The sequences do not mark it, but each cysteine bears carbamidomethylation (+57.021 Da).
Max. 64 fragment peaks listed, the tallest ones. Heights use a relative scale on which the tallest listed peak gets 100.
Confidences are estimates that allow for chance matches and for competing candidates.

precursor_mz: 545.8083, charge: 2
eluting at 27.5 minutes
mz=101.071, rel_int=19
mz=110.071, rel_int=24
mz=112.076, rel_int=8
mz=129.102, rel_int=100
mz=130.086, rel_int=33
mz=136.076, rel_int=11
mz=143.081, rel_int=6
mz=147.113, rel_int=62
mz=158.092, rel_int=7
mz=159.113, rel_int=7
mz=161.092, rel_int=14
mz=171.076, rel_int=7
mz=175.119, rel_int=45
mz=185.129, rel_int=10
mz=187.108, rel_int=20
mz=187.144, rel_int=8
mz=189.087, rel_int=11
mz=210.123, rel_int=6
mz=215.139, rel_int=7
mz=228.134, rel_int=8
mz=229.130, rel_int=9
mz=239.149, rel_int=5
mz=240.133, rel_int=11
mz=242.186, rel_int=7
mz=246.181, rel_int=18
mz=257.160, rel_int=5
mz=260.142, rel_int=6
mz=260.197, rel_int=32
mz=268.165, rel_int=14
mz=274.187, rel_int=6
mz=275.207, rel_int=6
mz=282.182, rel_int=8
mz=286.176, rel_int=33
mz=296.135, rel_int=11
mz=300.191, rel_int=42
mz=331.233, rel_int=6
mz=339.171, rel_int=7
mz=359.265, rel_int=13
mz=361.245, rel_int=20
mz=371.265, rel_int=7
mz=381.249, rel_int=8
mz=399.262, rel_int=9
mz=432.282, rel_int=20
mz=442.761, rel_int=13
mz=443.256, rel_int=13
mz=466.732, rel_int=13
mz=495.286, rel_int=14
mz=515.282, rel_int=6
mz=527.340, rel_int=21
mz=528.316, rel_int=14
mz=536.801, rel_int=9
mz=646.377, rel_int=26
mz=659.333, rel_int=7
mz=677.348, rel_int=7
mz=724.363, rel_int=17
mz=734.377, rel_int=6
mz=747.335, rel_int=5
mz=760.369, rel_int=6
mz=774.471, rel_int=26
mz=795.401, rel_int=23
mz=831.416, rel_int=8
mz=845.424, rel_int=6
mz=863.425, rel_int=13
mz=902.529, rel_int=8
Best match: TSQKVDTALK
Reliability: 0.99
Calculated mass: 1089.6030 Da | Explained intensity: 49% | Taxon: Mus musculus | Stretches of unproven order: V5-D6
Annotated peaks:
| m/z | ion |
|---|---|
| 129.102 | y1-H2O |
| 147.113 | y1 |
| 286.176 | int(TAL) |
| 130.086 | y1-NH3 |
| 260.197 | y2 |
| 646.377 | y6 |
| 774.471 | y7 |
| 432.282 | y4 |
| 101.071 | Imm-Q |
| 495.286 | y9++ |
| 161.092 | a2 |
| 268.165 | int(TAL-H2O) |
| 443.256 | y8-NH3++ |
| 442.761 | y8-H2O++ |
| 189.087 | b2 |
| 536.801 | precursor-H2O++ |
| 902.529 | y8 |
| 831.416 | b8 |
| 171.076 | b2-H2O |
| 242.186 | y2-H2O |
| 659.333 | b6 |
| 331.233 | y3 |

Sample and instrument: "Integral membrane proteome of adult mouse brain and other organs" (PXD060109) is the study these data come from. The sample was prepared from Mus musculus. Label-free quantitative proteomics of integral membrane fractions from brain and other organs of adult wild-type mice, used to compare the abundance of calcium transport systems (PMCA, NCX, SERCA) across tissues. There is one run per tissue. Recorded for this sample: genotype: wild type; material: intestine; extract: integral membrane fraction (carbonate-extracted); time: adult. The peptides result from digestion with trypsin.